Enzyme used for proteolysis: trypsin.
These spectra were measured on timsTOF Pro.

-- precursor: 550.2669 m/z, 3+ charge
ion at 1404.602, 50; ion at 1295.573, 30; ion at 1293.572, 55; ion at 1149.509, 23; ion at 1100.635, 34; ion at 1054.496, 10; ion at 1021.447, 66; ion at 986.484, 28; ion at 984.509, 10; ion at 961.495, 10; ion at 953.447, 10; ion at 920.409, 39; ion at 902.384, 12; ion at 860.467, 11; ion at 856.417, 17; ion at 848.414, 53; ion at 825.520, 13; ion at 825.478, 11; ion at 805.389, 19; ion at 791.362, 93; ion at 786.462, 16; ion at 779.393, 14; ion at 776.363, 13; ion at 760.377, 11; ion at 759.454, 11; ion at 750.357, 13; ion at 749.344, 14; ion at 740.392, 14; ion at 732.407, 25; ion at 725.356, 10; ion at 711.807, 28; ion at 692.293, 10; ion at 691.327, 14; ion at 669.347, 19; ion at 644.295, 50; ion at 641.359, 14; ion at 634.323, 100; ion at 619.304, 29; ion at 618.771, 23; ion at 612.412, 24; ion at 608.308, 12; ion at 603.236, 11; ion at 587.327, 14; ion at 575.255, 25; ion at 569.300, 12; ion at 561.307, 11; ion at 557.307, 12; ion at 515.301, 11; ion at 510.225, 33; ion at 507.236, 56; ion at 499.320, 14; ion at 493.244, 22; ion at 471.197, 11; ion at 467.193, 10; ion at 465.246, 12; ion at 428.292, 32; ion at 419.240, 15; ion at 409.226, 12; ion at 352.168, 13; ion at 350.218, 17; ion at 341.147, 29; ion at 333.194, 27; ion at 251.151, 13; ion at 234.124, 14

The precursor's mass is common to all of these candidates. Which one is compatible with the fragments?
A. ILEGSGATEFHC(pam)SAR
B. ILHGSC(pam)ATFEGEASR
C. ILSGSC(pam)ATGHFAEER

(A)

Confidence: almost certain, 99%
Ions assigned:
y6	791.362
y8	1021.447
y4	507.236
y12	1293.572
y13-H2O	1404.602
y5	644.295
y7	920.409
y13++	711.807
y3	333.194
y10++	575.255
y11++	618.771
y10	1149.509
y7-H2O	902.384